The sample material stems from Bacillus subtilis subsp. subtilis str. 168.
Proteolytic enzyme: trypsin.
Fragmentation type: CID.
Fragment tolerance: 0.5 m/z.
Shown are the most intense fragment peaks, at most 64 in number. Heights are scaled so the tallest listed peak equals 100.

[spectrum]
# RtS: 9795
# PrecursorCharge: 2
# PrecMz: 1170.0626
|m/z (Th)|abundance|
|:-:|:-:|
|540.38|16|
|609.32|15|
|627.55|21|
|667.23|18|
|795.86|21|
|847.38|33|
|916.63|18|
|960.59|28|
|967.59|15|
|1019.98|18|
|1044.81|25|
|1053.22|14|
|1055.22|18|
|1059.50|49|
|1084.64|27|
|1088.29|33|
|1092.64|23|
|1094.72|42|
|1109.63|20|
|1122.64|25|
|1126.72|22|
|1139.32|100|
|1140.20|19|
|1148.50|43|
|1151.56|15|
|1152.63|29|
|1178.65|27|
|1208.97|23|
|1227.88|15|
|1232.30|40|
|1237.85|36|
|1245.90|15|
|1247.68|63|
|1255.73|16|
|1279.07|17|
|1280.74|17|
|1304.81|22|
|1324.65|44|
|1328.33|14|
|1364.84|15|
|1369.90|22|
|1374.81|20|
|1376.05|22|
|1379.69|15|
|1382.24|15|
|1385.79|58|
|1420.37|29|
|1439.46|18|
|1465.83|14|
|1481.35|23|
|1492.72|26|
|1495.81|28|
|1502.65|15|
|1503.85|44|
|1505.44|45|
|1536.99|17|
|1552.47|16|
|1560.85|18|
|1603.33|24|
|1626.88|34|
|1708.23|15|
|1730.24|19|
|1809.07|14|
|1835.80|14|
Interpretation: [+43.0058]-QFLEEFQEWVIELTNDQK (confidence 40%)
Assigned peaks: 847.38 (y7); 960.59 (y8); 1059.50 (y9); 1084.64 (y17²⁺); 1094.72 (b8); 1245.90 (y10); 1280.74 (b9); 1374.81 (y11); 1379.69 (b10); 1492.72 (b11); 1502.65 (y12); 1835.80 (b14)